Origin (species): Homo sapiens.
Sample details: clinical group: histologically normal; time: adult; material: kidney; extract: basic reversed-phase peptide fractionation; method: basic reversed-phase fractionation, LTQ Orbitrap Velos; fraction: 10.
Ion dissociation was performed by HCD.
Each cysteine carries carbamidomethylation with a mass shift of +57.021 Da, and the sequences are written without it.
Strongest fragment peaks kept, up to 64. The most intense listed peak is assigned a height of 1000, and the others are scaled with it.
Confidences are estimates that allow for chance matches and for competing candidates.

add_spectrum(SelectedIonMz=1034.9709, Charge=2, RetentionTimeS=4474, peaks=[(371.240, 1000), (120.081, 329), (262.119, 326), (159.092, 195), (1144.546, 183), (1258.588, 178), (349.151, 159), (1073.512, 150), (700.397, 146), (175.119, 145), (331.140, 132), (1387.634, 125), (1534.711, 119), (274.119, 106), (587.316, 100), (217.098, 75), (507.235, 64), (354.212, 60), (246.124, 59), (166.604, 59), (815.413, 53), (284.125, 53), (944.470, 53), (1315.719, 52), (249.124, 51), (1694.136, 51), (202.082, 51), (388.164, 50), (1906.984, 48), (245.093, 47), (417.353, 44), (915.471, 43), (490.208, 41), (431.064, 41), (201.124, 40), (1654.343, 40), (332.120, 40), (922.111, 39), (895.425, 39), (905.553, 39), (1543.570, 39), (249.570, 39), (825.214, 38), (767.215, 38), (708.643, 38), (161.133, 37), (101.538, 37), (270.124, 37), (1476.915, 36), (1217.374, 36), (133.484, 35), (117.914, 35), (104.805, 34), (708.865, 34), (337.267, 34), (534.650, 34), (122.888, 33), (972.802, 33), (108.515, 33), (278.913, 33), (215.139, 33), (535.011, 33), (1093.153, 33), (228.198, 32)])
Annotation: y1+ (175.119), y3+ (371.240), y5+ (587.316), y6+ (700.397), y8+ (944.470), y9+ (1073.512), y10+ (1144.546), y11+ (1258.588), y12+ (1387.634), y13+ (1534.711), b2+ (262.119), b3+ (349.151), y3-NH3+ (354.212), b2-NH3+ (245.093), b3-H2O+ (331.140), b3-NH3+ (332.120), int NS (202.082), int LT (215.139), int SW-CO (246.124), int SW (274.119), int NSW (388.164), Imm-F (120.081), Imm-W (159.092)
Hits:
  FNSWFENAEEDLTDPVR - 0.99
Modifications: none
Chemical formula: C92H129N23O32
Calculated monoisotopic mass: 2067.9174 Da
Bonds covered: 12 of 16
Protein: Spectrin alpha chain, non-erythrocytic 1 (SPTAN1, Q13813)
Measured neutral mass: 2067.927 Da